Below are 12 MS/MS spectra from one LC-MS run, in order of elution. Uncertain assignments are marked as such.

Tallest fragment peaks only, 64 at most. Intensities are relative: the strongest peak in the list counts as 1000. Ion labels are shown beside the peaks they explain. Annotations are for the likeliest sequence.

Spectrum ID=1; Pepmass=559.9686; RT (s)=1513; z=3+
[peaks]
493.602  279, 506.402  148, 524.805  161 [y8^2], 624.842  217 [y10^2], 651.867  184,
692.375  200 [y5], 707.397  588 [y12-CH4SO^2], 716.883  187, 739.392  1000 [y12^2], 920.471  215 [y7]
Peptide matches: {"TVTQAEKLDEM[Oxidation]LKR": "good"}
Elemental formula: C70H124N20O25S | Calculated monoisotopic mass: 1676.8767 Da | Intensity explained: 75% | Bonds covered: 5 of 13 | Order not fixed by the main ion series: T1-V2, T3-Q4, A5-E6, L8-D9, E10-R14

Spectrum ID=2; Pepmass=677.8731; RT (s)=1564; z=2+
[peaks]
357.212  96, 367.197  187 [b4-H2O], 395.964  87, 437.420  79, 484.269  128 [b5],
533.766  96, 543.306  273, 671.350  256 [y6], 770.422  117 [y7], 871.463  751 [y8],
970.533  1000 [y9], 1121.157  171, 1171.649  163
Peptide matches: {"SPTVVTVQPSSPR": "good"}
Elemental formula: C58H99N17O20 | Calculated monoisotopic mass: 1353.7252 Da | Intensity explained: 72% | Bonds covered: 4 of 12 | Order not fixed by the main ion series: S1-V4, Q8-R13

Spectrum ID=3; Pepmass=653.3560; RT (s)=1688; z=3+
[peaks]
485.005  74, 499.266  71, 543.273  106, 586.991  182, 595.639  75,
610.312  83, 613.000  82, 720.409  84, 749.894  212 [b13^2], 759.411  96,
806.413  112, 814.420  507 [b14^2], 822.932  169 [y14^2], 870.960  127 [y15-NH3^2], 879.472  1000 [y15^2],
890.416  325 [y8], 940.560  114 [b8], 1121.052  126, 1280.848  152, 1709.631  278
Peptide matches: {"SLLQQKLEKGEDEEALK": "good"}
Elemental formula: C84H144N22O31 | Calculated monoisotopic mass: 1957.0368 Da | Intensity explained: 62% | Bonds covered: 6 of 16 | Order not fixed by the main ion series: S1-L2, Q4-E8, G10-E13, A15-K17

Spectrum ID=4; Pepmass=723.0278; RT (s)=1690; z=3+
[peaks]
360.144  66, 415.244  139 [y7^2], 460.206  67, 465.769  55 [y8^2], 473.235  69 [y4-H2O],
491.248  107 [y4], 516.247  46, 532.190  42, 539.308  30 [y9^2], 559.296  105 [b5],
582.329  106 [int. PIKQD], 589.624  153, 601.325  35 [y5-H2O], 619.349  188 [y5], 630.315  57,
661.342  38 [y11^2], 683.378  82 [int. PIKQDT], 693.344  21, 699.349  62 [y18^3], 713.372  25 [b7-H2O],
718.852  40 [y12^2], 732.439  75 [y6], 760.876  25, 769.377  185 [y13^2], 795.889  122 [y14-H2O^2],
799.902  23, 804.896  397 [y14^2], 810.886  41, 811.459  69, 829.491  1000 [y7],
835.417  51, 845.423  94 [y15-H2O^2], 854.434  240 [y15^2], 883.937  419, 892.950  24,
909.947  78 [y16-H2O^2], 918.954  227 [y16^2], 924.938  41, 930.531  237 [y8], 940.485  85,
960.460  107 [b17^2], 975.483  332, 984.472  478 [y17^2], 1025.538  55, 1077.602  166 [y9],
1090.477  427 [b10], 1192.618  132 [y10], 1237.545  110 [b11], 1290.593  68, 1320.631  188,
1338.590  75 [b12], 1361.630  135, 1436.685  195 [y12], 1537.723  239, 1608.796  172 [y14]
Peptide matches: {"AKMEVATDEDFTPIKQDTK": "firm"}
Elemental formula: C93H151N23O34S | Calculated monoisotopic mass: 2166.0515 Da | Intensity explained: 71% | Bonds covered: 16 of 18 | Order not fixed by the main ion series: Q16-D17, T18-K19

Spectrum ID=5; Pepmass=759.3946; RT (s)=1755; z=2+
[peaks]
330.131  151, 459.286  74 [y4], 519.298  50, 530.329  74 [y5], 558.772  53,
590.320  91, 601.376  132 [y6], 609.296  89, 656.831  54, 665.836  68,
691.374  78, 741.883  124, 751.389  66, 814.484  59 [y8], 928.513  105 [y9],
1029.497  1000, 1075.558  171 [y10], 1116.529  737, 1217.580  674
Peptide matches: {"SNQIM[Oxidation]NNVAAAIQK": "good"}
Elemental formula: C62H108N20O22S | Calculated monoisotopic mass: 1516.7668 Da | Intensity explained: 16% | Bonds covered: 6 of 13 | Order not fixed by the main ion series: S1-I4, N7-V8, A11-K14

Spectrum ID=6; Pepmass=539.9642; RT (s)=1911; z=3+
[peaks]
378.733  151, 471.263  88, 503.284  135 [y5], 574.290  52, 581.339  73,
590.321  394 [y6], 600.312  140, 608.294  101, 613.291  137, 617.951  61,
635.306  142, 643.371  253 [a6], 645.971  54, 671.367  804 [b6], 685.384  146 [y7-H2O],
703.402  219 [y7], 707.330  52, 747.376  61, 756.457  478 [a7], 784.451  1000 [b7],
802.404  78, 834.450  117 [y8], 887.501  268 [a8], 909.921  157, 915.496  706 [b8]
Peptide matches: {"VRNGPFIMLSATKPS": "good"}
Elemental formula: C72H120N20O20S | Calculated monoisotopic mass: 1616.8708 Da | Intensity explained: 77% | Bonds covered: 5 of 14 | Order not fixed by the main ion series: V1-F6, A11-S15

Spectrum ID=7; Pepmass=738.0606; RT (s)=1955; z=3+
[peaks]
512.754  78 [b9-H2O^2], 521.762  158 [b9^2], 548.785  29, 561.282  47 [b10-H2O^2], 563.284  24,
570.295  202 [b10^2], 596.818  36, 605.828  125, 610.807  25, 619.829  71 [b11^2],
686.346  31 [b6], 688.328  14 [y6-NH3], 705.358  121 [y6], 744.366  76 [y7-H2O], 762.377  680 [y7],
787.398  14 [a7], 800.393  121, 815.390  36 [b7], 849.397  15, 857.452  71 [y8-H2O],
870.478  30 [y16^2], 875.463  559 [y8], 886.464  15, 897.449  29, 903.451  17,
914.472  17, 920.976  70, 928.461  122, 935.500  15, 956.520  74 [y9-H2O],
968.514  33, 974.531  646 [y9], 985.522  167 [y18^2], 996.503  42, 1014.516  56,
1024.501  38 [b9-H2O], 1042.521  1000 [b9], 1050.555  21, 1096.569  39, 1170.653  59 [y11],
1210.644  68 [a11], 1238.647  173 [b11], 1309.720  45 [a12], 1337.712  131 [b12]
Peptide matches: {"IETEGRELNPVVLGTSNDLR": "firm"}
Elemental formula: C93H158N28O34 | Calculated monoisotopic mass: 2211.1495 Da | Intensity explained: 84% | Bonds covered: 10 of 19 | Order not fixed by the main ion series: I1-E2, T3-E4, G5-R6, L8-N9, T15-R20

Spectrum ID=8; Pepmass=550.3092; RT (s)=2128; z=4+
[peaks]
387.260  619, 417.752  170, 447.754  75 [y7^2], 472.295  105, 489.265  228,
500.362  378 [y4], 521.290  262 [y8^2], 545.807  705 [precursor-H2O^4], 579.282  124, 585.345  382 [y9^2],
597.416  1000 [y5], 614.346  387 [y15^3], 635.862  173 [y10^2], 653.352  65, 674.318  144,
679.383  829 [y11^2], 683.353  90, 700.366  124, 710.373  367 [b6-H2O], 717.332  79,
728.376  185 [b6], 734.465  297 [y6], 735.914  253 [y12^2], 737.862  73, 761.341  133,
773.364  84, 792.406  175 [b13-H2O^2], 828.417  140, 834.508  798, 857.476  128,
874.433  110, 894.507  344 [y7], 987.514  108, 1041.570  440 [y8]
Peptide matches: {"EDIKELLSTKFC[Carbamidomethyl]HPILVR": "firm"}
Elemental formula: C99H164N26O28S | Calculated monoisotopic mass: 2197.1929 Da | Intensity explained: 65% | Bonds covered: 10 of 17 | Order not fixed by the main ion series: E1-I3, K4-L6, I15-R18

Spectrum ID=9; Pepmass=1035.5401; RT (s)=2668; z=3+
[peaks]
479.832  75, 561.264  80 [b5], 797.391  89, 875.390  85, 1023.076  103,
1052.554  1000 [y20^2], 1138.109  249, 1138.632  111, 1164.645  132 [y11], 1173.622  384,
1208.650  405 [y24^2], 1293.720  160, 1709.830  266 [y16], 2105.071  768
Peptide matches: {"NIDFAQAAGLPLAIETADEGLVRTEFSAGK": "tentative"}

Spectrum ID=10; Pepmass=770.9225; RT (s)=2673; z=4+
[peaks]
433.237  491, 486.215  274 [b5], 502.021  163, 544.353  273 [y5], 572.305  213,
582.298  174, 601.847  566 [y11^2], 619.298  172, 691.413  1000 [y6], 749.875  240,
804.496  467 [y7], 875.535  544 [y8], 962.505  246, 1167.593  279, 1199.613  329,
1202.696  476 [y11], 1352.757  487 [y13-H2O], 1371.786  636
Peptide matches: {"AEIGDLITQLESKNPTPAPTEALFLLNGK": "tentative"}

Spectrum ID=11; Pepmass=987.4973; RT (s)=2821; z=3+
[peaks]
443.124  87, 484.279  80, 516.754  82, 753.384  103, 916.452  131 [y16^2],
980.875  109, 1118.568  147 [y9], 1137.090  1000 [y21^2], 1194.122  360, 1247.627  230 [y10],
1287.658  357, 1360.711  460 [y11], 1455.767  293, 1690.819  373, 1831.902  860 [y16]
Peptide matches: {"ATDTGEIGSALLAAEEAIEDVEETERLK": "tentative"}

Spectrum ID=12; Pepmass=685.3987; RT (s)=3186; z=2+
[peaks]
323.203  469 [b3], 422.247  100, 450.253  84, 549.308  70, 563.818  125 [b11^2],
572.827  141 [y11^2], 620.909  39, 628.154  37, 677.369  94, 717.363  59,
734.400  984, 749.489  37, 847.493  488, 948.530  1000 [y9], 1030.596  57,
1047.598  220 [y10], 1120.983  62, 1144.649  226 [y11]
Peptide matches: {"KPPVALNSTFAPK": "good"}
Elemental formula: C64H104N16O17 | Calculated monoisotopic mass: 1368.7765 Da | Intensity explained: 51% | Bonds covered: 4 of 12 | Protein match: (thale cress) hypothetical protein (AT9943_LOCUS6470, A0A7G2E5S0) | Residues: 66-78 | Order not fixed by the main ion series: K1-P2, A5-A11, P12-K13

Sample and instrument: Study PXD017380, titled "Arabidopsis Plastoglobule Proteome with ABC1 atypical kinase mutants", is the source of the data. Sampled organism(s): Arabidopsis thaliana. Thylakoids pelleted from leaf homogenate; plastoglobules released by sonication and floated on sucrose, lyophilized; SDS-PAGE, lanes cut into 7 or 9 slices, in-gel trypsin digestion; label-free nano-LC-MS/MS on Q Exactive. Sample details: strain: Col-0; time: 2.5 weeks growth; medium: soil, 16 hour photoperiod. The protein sample was treated with trypsin for digestion. Instrument = Q Exactive.